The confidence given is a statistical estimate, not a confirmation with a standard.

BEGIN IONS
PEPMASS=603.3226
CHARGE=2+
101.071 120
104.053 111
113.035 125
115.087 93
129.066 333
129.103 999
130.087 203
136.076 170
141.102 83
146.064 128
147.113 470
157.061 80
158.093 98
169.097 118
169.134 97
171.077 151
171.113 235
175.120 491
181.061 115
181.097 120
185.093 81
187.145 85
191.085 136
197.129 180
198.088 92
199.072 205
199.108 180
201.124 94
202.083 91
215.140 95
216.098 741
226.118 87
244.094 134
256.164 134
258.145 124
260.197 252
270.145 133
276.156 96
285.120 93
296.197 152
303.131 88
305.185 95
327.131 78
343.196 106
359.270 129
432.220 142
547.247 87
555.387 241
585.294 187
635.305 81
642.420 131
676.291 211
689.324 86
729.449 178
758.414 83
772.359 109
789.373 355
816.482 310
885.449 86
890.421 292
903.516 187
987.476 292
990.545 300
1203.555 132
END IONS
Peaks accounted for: 129.103 y1-18 | 130.087 y1-17 | 147.113 y1 | 198.088 b2-18 | 199.072 b2-17 | 216.098 b2 | 260.197 y2 | 285.120 b3-18 | 296.197 internal PVV | 303.131 b3 | 359.270 y3 | 555.387 y5 | 642.420 y6 | 729.449 y7 | 816.482 y8 | 903.516 y9 | 990.545 y10
Match: TNSSSSSPVVLK, 99%
PTMs: none | Chemical formula: C50H88N14O20 | Error: +0.6 ppm | Share of listed intensity explained: 41% | Protein match: BRCA2-interacting transcriptional repressor EMSY (EMSY, Q7Z589) | Position in protein: 207-218 | Taxon: Homo sapiens | Neutral mass: 1204.631 Da | Residues the ladder does not order: T1-N2, P8-V9

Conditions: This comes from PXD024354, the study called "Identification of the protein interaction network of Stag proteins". The analysed material came from Homo sapiens. The study maps chromatin-bound STAG1 (SA1) interaction partners in HCT116 cells with and without acute auxin-induced RAD21 (cohesin) degradation. SA1 immunoprecipitations from untreated, auxin-treated, control siRNA and SA1 siRNA cells, plus IgG mock pulldowns, were compared by label-free quantification in three biological replicates. Digested with trypsin. Measured on Q Exactive. Processing: isotope clusters collapsed and converted to charge 1; other peaks left as measured.